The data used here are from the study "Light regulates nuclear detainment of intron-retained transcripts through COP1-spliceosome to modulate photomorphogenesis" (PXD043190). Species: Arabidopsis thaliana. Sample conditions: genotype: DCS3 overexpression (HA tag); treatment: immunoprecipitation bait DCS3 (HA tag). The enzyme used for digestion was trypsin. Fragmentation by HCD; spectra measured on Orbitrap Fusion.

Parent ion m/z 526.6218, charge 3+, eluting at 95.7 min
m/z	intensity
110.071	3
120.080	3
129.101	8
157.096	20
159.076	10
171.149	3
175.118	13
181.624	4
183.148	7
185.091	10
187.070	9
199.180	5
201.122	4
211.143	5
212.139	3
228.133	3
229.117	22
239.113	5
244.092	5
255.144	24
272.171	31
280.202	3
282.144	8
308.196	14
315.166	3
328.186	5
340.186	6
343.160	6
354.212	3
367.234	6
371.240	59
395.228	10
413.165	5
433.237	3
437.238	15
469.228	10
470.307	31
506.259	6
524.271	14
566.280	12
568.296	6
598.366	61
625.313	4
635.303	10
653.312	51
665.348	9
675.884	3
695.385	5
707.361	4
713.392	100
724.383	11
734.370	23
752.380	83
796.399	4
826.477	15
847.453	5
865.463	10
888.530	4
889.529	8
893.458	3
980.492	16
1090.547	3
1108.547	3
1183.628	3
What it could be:
- SPPIEEVIDAGVVPR, high, 98%
PTMs: none
Formula: C70H116N18O23
Calculated mass: 1576.8461 Da
Precursor error: -1.6 ppm
Matched intensity: 91%
Bond coverage: 12 of 14
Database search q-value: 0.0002
Residues whose order the peaks leave open: S1-P2, A10-G11
Identified fragments: a2 at 157.096, internal DA-CO at 159.076, y1 at 175.118, internal PI-CO at 183.148, b2 at 185.091, internal DA at 187.070, internal EV-CO at 201.122, internal PI at 211.143, internal AGV at 228.133, internal EV at 229.117, internal DAG at 244.092, y2-NH3 at 255.144, y2 at 272.171, b3 at 282.144, internal PPI at 308.196, internal VID at 328.186, internal PIE at 340.186, internal DAGV at 343.160, y3-NH3 at 354.212, a4 at 367.234, y3 at 371.240, b4 at 395.228, internal PPIE at 437.238, internal PIEE at 469.228, y4 at 470.307, b5-H2O at 506.259, b5 at 524.271, internal PPIEE at 566.280, internal PIEEV at 568.296, y6 at 598.366, a6 at 625.313, b6-H2O at 635.303, b6 at 653.312, internal PPIEEV at 665.348, y7-H2O at 695.385, y7 at 713.392, a7 at 724.383, b7-H2O at 734.370, b7 at 752.380, y8 at 826.477, b8-H2O at 847.453, b8 at 865.463, b9 at 980.492, b11-H2O at 1090.547, b11 at 1108.547, y11 at 1183.628